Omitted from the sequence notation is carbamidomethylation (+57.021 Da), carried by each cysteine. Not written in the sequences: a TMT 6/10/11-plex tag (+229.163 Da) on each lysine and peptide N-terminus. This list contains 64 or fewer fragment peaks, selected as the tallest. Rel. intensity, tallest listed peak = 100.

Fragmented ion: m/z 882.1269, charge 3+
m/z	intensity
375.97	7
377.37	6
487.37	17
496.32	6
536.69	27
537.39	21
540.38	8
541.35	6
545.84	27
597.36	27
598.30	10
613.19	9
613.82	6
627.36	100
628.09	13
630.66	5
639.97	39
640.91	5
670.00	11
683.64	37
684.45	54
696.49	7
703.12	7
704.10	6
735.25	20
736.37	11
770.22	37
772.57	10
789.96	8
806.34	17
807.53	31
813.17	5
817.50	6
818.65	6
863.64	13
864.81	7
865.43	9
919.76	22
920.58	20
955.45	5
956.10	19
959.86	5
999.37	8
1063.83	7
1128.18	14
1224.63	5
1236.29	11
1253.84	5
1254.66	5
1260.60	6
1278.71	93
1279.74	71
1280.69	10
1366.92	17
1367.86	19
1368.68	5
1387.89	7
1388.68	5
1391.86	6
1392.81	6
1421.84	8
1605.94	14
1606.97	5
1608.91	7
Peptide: HMVPLPSVYIPDFIASEQSER - very strong
Chemical formula: C117[13C]4H187N28[15N]O35S; Calculated mass: 2643.3570 Da; Precursor mass error: +0.7 ppm; Intensity explained: 56%; Protein: inositol-3-phosphate synthase (PAPYR_1227, A0ABQ8USF5); Measured neutral mass: 2643.359 Da
Peak assignments:
m/z 735.25: y6
m/z 806.34: y7
m/z 1278.71: y11
m/z 639.97: y11 2+
m/z 1391.86: y12
m/z 696.49: y12 2+
m/z 597.36: b3
m/z 807.53: b5
m/z 496.32: b7 2+
m/z 545.84: b8 2+
m/z 1253.84: b9
m/z 627.36: b9 2+
m/z 1366.92: b10
m/z 683.64: b10 2+
m/z 789.96: b12 2+
m/z 863.64: b13 2+
m/z 955.45: b15 2+
m/z 999.37: b16 2+
m/z 1063.83: b17 2+
m/z 1260.60: y11-H2O
m/z 598.30: b3 13C
m/z 736.37: y6 13C
m/z 1254.66: b9 13C
m/z 1279.74: y11 13C
m/z 1392.81: y12 13C

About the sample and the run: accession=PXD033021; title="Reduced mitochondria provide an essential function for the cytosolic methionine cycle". Sample organism: Paratrimastix pyriformis. Digestion was done with trypsin. Data were collected with CID fragmentation on Orbitrap Fusion. Low-resolution MS/MS; allow 0.5 m/z on fragment masses.